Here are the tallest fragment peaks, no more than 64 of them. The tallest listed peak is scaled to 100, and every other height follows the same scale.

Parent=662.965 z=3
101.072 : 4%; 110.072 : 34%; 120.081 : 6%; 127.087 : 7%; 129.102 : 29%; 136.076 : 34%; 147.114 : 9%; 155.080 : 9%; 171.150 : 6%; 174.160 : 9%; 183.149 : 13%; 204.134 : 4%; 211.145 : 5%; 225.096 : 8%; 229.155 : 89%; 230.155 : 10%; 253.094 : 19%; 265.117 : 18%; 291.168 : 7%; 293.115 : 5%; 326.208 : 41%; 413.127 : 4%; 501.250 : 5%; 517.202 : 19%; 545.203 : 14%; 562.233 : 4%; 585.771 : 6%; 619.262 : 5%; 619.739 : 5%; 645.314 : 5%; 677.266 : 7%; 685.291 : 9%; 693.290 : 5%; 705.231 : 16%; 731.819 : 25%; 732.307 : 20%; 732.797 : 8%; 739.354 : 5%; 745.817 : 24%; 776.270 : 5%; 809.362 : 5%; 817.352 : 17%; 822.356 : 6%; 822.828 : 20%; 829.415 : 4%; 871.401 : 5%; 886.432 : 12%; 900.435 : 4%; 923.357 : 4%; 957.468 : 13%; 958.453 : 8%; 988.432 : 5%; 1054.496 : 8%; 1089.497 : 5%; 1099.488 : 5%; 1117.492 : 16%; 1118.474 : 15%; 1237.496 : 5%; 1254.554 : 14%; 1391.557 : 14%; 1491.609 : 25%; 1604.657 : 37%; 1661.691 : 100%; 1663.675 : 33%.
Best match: YEDHC(pam)AFYHPGVNGPPL
Match confidence: moderate, 70%
Alternatives: something unlisted, very low, 30%
Measured neutral mass: 1985.873 Da
Fragment ions:
110.072  Imm-H
120.081  Imm-F
136.076  Imm-Y
211.145  y2-H2O
229.155  y2
253.094  DH internal
265.117  a2
293.115  b2
326.208  y3
545.203  b4
745.817  b12^2
822.828  b14-NH3^2
1391.557  b11
1604.657  b13
1661.691  b14

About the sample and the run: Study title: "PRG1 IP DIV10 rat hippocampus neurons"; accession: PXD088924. This sample is of Rattus norvegicus origin. Sample details: material: primary hippocampal neurons, immunoprecipitate; time: 10 days in vitro. The digestion used trypsin. Data acquired on Q Exactive HF-X. Fragment m/z values are singly charged equivalents where a charge could be assigned, and as recorded otherwise.